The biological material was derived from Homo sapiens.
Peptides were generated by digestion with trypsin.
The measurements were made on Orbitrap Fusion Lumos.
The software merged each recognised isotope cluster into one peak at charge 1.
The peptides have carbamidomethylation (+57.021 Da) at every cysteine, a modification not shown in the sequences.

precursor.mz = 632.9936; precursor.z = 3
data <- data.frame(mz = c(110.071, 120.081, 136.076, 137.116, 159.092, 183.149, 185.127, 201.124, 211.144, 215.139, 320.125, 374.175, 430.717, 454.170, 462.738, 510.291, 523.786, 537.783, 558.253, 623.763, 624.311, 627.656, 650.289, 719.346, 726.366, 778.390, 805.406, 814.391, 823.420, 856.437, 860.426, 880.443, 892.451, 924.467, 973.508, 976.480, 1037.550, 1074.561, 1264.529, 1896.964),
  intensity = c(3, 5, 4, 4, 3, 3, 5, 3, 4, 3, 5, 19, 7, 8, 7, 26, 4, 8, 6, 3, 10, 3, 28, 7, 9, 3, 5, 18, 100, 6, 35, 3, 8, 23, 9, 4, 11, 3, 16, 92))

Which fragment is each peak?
{"110.071": "imm. H", "183.149": "internal-PI-CO", "185.127": "y1", "211.144": "internal-PI", "215.139": "internal-IT", "374.175": "b7^2+", "430.717": "b8^2+", "454.170": "b4", "462.738": "y8^2+", "510.291": "y4", "537.783": "b10^2+", "650.289": "b6", "726.366": "y6", "805.406": "y7-H2O", "823.420": "y7", "860.426": "b8", "924.467": "y8", "973.508": "b9", "1037.550": "y9", "1074.561": "b10", "1896.964": "prec"}

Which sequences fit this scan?
DNHSPVPIITPTDPIDR[+10.0083]
Confidence: 99%